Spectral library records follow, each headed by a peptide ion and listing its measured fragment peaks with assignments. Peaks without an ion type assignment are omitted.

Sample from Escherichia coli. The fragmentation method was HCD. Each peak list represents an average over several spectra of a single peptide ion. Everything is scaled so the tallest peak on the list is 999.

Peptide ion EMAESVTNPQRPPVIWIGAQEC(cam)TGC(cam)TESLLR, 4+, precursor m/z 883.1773
1. 133.043 = 197 <imm C(cam)>
2. 159.092 = 698 <imm W>
3. 175.119 = 759 <y1>
4. 233.096 = 411 <a2>
5. 261.091 = 194 <b2>
6. 288.203 = 259 <y2>
7. 294.181 = 204 <int. PPV>
8. 314.116 = 274 <b3-H2O>
9. 407.266 = 281 <int. PPVI>
10. 443.160 = 188 <b4-H2O>
11. 488.320 = 448 <y4>
12. 530.195 = 158 <b5-H2O>
13. 617.370 = 260 <y5>
14. 675.392 = 178 <int. PQRPPV>
15. 825.423 = 196 <b15(2+)>
16. 878.442 = 337 <y7>
17. 918.458 = 209 <b16(2+)>
18. 935.462 = 999 <y8>
19. 1036.510 = 685 <y9>
20. 1196.541 = 710 <y10>
21. 1243.578 = 329 <b11>
22. 1325.589 = 385 <y11>
23. 1581.706 = 167 <y14>
Posterior probability: 0.99

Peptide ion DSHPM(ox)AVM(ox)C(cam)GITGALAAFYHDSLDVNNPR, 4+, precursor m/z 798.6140
1. 110.071 = 823 <imm H>
2. 120.081 = 781 <imm F>
3. 133.043 = 341 <imm C(cam)>
4. 136.076 = 842 <imm Y>
5. 159.077 = 471 <int. TG>
6. 173.129 = 209 <int. SL-CO>
7. 175.119 = 592 <y1>
8. 201.124 = 285 <int. SL>
9. 215.139 = 284 <int. IT>
10. 218.060 = 245 <int. C(cam)G>
11. 230.114 = 773 <int. TGA>
12. 242.150 = 302 <int. GAL>
13. 253.093 = 215 <int. HD>
14. 255.146 = 238 <y2-NH3>
15. 313.188 = 208 <int. GALA>
16. 316.133 = 197 <int. PM(ox)A>
17. 340.125 = 357 <b3>
18. 377.663 = 220 <b7(2+)>
19. 451.182 = 353 <b8(2+)>
20. 500.260 = 211 <y4>
21. 583.782 = 489 <y10(2+)>
22. 584.214 = 217 <b5>
23. 599.327 = 747 <y5>
24. 627.258 = 218 <a6>
25. 655.251 = 633 <b6>
26. 665.314 = 212 <y11(2+)>
27. 714.354 = 308 <y6>
28. 726.328 = 218 <a7>
29. 754.317 = 999 <b7>
30. 774.368 = 245 <y13(2+)>
31. 809.886 = 245 <y14(2+)>
32. 837.362 = 237 <b8-CH4SO>
33. 866.428 = 193 <y15(2+)>
34. 901.354 = 440 <b8>
35. 914.470 = 792 <y8>
36. 930.458 = 223 <y17(2+)>
37. 980.981 = 234 <y18(2+)>
38. 1029.496 = 951 <y9>
39. 1054.415 = 243 <b10-CH4SO>
40. 1118.404 = 447 <b10>
41. 1166.556 = 929 <y10>
42. 1329.621 = 618 <y11>
43. 1476.693 = 392 <y12>
44. 1547.732 = 285 <y13>
45. 1618.774 = 205 <y14>
Posterior probability: 0.99